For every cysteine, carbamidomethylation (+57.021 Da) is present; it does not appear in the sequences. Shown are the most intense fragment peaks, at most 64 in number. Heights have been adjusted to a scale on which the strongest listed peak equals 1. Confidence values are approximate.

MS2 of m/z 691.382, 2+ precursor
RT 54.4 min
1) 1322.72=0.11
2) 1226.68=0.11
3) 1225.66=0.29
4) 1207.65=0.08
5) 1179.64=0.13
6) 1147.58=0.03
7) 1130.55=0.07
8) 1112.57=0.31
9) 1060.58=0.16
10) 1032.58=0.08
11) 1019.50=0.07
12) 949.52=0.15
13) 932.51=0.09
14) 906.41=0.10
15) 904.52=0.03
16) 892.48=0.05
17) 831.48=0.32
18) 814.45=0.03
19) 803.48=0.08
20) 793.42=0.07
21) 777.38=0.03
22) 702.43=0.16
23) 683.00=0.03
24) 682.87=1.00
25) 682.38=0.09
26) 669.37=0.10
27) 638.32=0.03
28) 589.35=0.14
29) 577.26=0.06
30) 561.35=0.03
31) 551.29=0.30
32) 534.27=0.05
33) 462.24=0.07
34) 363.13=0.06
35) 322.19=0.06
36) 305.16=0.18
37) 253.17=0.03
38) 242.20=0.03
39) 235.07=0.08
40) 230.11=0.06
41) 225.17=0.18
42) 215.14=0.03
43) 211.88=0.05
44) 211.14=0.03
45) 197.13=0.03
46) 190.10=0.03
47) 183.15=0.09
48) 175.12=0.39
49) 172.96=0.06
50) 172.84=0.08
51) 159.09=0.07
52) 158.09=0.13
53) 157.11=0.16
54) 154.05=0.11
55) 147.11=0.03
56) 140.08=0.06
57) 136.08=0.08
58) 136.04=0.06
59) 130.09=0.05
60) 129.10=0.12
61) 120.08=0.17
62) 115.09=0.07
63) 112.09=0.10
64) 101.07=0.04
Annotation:
m/z 175.12: y1
m/z 322.19: y2
m/z 551.29: y4
m/z 793.42: y6
m/z 892.48: y7
m/z 949.52: y8
m/z 1112.57: y9
m/z 1225.66: y10
m/z 589.35: b5
m/z 702.43: b6
m/z 831.48: b7
m/z 932.51: b8
m/z 1060.58: b9
m/z 1207.65: b10
m/z 157.11: y1-H2O
m/z 158.09: y1-NH3
m/z 305.16: y2-NH3
m/z 534.27: y4-NH3
m/z 253.17: b2-NH3
m/z 814.45: b7-NH3
m/z 242.20: a2
m/z 561.35: a5
m/z 803.48: a7
m/z 1032.58: a9
m/z 682.38: precursor-H2O²⁺
m/z 682.87: precursor-NH3²⁺
m/z 230.11: internal TQ
m/z 101.07: immonium Q
m/z 112.09: immonium R-NH3
m/z 120.08: immonium F
m/z 136.08: immonium Y
Plausible peptides: {"RIYGVLETQFR": 0.99}
Formula: C63H100N18O17
Explained intensity: 69%
Bonds covered: 10 of 10
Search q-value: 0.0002
Taxon: Clostridioides difficile
Residues the ladder does not order: none
Further peaks fit a co-eluting peptide: SM(ox)QLESIDWEK, charge 2, m/z 691.32; its peaks: y1 147.11, b2 235.07, b3 363.13, y3 462.24, y4 577.26, y6 777.38, y7 906.41, y8 1019.50

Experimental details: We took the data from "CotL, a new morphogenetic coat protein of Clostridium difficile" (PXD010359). The sample under study is from Clostridioides difficile 630. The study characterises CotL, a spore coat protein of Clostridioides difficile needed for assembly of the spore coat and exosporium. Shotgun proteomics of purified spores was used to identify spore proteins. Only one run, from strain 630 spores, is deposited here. Recorded for this sample: strain: 630; material: spores; extract: total spore proteins, urea 8 M. The proteins underwent trypsin digestion. The spectra come from Q Exactive HF, and fragmentation was by HCD.